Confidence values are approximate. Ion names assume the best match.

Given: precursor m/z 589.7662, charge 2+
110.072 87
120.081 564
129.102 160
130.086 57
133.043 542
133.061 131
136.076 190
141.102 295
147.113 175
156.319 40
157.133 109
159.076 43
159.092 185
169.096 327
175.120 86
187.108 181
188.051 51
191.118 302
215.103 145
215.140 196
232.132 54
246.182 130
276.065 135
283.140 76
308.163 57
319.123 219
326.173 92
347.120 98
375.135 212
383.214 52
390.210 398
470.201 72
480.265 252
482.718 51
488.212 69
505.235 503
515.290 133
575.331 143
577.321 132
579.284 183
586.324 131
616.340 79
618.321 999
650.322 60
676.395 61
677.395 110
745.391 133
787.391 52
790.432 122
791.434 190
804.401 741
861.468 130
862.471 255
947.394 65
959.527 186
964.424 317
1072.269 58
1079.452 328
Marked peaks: [(175.12, "y1"), (390.21, "y3"), (505.24, "y4"), (618.32, "y5"), (804.40, "y6"), (964.42, "y7"), (482.72, "y7++"), (1079.45, "y8"), (215.10, "b2"), (375.14, "b3"), (488.21, "y4-NH3"), (947.39, "y7-NH3"), (187.11, "a2"), (133.04, "imm C(cam)"), (159.09, "imm W")]
First choice: VDC(cam)WIDNTR (99%)
Calculated monoisotopic mass: 1177.5186 Da | Bonds covered: 7 of 8 | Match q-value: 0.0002 | Protein: Phosphatidylcholine-sterol acyltransferase (LCAT, P04180) | Taxon: Homo sapiens | Precursor neutral mass: 1177.518 Da | Cleavage: one end was not made by the enzyme | Order not shown by the fragments: N7-T8

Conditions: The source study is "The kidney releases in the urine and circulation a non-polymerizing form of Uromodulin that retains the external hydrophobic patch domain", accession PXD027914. The sample derives from Homo sapiens. Experimental condition: material: urine; method: Orbitrap Exploris 480, FAIMS 3 compensation voltages, 180 min gradient. The digesting enzyme was trypsin. The peptide ions were fragmented by HCD.